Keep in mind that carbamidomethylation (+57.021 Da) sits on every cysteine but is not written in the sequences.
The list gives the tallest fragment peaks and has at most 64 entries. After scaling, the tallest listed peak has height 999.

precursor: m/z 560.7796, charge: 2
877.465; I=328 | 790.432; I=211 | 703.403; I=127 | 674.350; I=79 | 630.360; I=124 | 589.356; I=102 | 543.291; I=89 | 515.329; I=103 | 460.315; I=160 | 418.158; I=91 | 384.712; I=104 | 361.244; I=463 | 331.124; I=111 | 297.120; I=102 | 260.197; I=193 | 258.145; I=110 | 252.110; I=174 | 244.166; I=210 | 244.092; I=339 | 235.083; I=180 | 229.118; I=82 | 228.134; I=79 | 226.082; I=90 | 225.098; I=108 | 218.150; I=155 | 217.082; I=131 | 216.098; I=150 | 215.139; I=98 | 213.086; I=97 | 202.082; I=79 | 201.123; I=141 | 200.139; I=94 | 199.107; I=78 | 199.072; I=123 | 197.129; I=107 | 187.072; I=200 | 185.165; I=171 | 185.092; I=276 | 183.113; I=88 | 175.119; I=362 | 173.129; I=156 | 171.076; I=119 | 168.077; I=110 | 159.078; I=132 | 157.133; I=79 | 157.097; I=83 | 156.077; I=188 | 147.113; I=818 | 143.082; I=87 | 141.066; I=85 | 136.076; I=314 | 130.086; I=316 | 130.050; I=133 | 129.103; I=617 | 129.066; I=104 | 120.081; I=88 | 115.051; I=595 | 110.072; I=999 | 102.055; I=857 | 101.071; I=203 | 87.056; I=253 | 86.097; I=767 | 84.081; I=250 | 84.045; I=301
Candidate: GGESSNEVTLK
Confidence in the match: near certain, 99%
Elemental formula: C45H77N13O20
Calculated mass: 1119.5408 Da
Bonds covered: 9 of 10
Neutral mass: 1119.545 Da
Residues whose order the peaks leave open: none
Fragment matches:
- 147.11: y1
- 260.20: y2
- 361.24: y3
- 460.32: y4
- 589.36: y5
- 703.40: y6
- 790.43: y7
- 877.47: y8
- 115.05: b2
- 244.09: b3
- 331.12: b4
- 418.16: b5
- 129.10: y1-18
- 130.09: y1-17
- 226.08: b3-18
- 87.06: a2
- 216.10: a3
- 84.05: imm(E-18)
- 84.08: imm(K-17)
- 86.10: imm(L/I)
- 102.06: imm(E)

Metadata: Species listed for the study: Caenorhabditis elegans and Homo sapiens. The peptides come from proteins digested with trypsin. Peptides were fragmented with HCD and the spectra were recorded on Q Exactive HF.